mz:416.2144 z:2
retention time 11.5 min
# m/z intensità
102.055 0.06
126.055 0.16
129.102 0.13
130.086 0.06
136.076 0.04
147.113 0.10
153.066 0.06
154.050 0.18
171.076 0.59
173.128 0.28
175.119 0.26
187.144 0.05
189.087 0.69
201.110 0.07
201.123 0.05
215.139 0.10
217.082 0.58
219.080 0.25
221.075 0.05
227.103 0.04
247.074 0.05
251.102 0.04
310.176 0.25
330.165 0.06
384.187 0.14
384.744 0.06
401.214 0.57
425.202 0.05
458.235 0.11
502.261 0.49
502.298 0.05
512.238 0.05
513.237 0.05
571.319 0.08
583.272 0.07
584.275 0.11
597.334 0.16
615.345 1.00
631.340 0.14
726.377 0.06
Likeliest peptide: SELTPER
Assignment confidence: 99%
Mods: none
Chemical formula: C34H58N10O14
Precursor mass error: +1.0 ppm
Bonds covered: 4 of 6
Protein match: Cardiomyopathy-associated protein 5 (CMYA5, Q8N3K9)
Organism: Homo sapiens
Labelled peaks:
m/z 615.35: y5+
m/z 189.09: a2+
m/z 217.08: b2+
m/z 401.21: y3+
m/z 502.26: y4+
m/z 175.12: y1+
m/z 597.33: y5-H2O+
m/z 384.19: y3-NH3+
m/z 215.14: int LT
m/z 330.17: b3+
m/z 102.06: imm. E
m/z 726.38: y6-H2O+
m/z 187.14: int LT-CO
m/z 227.10: int PE

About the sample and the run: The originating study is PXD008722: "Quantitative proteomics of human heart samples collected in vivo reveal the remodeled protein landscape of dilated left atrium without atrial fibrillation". Biological source: Homo sapiens. Experimental condition: material: right atrium biopsy; clinical group: mitral valve regurgitation; fraction: 5. The digesting enzyme was trypsin. Mass spectrometer: Q Exactive. Fragmentation method: HCD.